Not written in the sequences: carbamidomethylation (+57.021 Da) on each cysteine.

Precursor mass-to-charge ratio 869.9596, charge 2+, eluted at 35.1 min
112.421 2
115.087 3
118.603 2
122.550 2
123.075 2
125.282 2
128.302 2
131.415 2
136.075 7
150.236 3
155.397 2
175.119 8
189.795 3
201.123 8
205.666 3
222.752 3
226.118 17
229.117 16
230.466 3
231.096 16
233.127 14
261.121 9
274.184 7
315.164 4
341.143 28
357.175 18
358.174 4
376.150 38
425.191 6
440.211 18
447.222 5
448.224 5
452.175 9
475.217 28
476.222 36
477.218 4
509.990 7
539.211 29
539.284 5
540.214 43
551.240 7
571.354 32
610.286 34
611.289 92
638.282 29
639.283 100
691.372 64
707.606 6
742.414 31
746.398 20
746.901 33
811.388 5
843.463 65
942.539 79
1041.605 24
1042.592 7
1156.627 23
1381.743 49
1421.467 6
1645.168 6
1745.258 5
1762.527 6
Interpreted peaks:
| m/z | ion |
|---|---|
| 175.119 | y1 +R |
| 274.184 | y2 +V |
| 571.354 | y5 +PTV |
| 742.414 | y7 +GN |
| 843.463 | y8 +T |
| 942.539 | y9 +V |
| 1041.605 | y10 +V |
| 1156.627 | y11 +D |
| 1381.743 | y13 +PQ |
| 691.372 | y13++ |
| 229.117 | b2 +VE |
| 357.175 | b3 +Q |
| 746.398 | y14-H2O++ |
| 201.123 | a2 |
| 226.118 | internal QP |
| 341.143 | internal PQD |
| 440.211 | internal PQDV |
| 539.284 | internal PQDVV |
| 746.901 | y14-H2O++ iso1 |
Matches:
#1 VEQPQDVVTGNPTVVR with an M+1 precursor	0.90
Source protein: Ras GTPase-activating-like protein IQGAP3 (IQGAP3, Q86VI3)
Protein positions: 1022-1037
Neutral mass: 1737.905 Da (M+1 peak)
Residues whose order the peaks leave open: V1-E2, P4-Q5, G10-N11, P12-V14

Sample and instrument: Sample from Homo sapiens. The digesting enzyme was trypsin. The spectra were recorded with HCD fragmentation.